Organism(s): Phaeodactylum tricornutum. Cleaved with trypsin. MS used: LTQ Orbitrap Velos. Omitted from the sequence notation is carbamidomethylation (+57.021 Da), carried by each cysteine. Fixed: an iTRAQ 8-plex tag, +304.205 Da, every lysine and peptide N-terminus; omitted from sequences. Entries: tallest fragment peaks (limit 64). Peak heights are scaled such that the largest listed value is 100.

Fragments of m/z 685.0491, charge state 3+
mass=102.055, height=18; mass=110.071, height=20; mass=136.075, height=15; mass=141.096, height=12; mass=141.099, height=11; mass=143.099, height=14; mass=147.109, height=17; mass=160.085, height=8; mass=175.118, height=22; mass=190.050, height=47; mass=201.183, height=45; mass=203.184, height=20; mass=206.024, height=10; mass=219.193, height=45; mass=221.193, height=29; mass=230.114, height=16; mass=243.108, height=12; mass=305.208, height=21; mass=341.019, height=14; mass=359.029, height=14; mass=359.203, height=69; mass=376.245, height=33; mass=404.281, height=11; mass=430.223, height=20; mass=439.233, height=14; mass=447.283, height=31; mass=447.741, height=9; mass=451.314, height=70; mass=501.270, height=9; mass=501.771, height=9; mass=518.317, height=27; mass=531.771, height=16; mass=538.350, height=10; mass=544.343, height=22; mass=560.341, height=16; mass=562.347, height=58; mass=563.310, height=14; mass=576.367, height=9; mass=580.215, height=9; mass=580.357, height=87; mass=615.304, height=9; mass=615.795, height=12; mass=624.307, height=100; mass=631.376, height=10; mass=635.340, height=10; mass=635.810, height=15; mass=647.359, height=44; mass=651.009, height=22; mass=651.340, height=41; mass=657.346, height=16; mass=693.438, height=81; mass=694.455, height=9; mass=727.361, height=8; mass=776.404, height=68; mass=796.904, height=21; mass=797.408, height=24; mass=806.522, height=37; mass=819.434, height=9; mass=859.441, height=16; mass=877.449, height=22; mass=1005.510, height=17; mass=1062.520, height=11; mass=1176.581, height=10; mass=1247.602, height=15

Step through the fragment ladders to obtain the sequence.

The precursor appears at m/z 685.0491 with charge 3+; its neutral mass is 2052.125 Da.

From a start of water plus a proton (19.018), the y ions read from the C-terminal end:
y1 451.314: +432.296 = K(+304.21)
y2 580.357: +129.043 = E
y3 693.438: +113.081 = L/I
y4 806.522: +113.084 = L/I
From the end of the y ladder to the whole peptide (MH+): 1246.61 = a stretch that the mass alone does not identify

b-ion series, N-terminus onward, starting at 1.007 (a proton):
b1 376.245: +375.238 = A with the terminal +304.21
b2 447.283: +71.038 = A
b3 518.317: +71.034 = A
b4 647.359: +129.042 = E
b5 776.404: +129.045 = E
b6 877.449: +101.045 = T
b7 1005.510: +128.061 = Q
b8 1062.520: +57.010 = G
b9 1176.581: +114.061 = N
b10 1247.602: +71.021 = A

The matching peptide is AAAEETQGNALIEK; 2052.131 Da is its calculated mass. Telling L from I takes more than these masses.

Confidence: 0.99
Interpreted peaks: immonium E 102.055, int(GNA) 243.108, whole tag 305.208, b(1) 376.245, b(2) 447.283, y(1) 451.314, b(3) 518.317, y(2)-H2O 562.347, y(2) 580.357, b(4) 647.359, y(3) 693.438, b(5) 776.404, y(4) 806.522, b(6)-H2O 859.441, b(6) 877.449, b(7) 1005.510, b(8) 1062.520, b(9) 1176.581, b(10) 1247.602